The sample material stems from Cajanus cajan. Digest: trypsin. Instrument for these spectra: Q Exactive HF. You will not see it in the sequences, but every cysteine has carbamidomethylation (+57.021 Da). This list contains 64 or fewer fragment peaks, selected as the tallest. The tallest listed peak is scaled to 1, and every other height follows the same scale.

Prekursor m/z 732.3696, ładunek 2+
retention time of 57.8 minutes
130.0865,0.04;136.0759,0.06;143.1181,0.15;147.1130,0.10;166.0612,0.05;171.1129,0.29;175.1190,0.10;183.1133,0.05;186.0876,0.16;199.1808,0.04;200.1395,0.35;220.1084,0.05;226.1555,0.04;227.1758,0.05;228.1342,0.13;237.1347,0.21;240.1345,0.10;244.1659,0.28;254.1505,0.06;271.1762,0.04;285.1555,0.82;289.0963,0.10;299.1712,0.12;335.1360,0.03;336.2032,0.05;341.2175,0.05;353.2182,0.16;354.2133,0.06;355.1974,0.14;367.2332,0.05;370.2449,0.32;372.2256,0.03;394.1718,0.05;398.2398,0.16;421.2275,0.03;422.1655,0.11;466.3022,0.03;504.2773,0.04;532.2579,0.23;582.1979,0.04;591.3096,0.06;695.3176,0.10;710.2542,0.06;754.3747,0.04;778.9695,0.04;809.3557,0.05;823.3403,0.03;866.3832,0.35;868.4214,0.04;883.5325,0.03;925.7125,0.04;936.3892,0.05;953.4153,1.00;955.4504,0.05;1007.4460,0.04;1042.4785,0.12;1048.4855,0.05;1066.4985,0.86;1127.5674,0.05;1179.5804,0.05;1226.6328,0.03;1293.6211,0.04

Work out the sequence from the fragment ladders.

The neutral mass is 1462.725 Da for the 2+ precursor at m/z 732.3696.

The y-ion series, read from the C-terminus, with a start of 19.018 (water plus a proton):
y1 147.1130: +128.0952 = K
y2 244.1659: +97.0529 = P
y3 372.2256: +128.0597 = Q
y4 532.2579: +160.0323 = C(+57.02)
y5 695.3176: +163.0597 = Y
y6 809.3557: +114.0381 = N
y7 866.3832: +57.0275 = G
y8 953.4153: +87.0321 = S
y9 1066.4985: +113.0832 = L/I
y10 1179.5804: +113.0819 = L/I
y11 1293.6211: +114.0407 = N
Between the last y ion and the whole peptide (MH+): 170.11 = a gap that fits A + V, or G + L/I (order open)

b series read N-terminus first; origin at a proton (1.007):
b2 171.1129: +170.1056 = a gap that fits A + V, or G + L/I (order open)
b3 285.1555: +114.0426 = N
b4 398.2398: +113.0843 = L/I

The steps fix [170.1056 Da]NLLSGNYCQPK, where a mass stands for residues that they leave open. L is written for L/I.

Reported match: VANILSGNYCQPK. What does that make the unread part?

170.1056 Da is VA, whose residues add up to 170.106.
Its calculated mass is 1462.724 Da, and the precursor gives 1462.725.

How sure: almost certain
Interpreted peaks: 130.0865 (y(1)-NH3); 136.0759 (imm. Y); 143.1181 (a(2)); 147.1130 (y(1)); 171.1129 (b(2)); 186.0876 (internal-AN); 199.1808 (internal-IL-CO); 200.1395 (internal-NI-CO); 226.1555 (y(2)-H2O); 227.1758 (internal-IL); 228.1342 (internal-NI); 244.1659 (y(2)); 285.1555 (b(3)); 289.0963 (internal-CQ); 299.1712 (internal-ANI); 335.1360 (internal-GNY); 341.2175 (internal-NIL); 354.2133 (y(3)-H2O); 355.1974 (y(3)-NH3); 370.2449 (a(4)); 372.2256 (y(3)); 398.2398 (b(4)); 422.1655 (internal-SGNY); 532.2579 (y(4)); 695.3176 (y(5)); 809.3557 (y(6)); 866.3832 (y(7)); 936.3892 (y(8)-NH3); 953.4153 (y(8)); 1048.4855 (y(9)-H2O); 1066.4985 (y(9)); 1179.5804 (y(10)); 1293.6211 (y(11))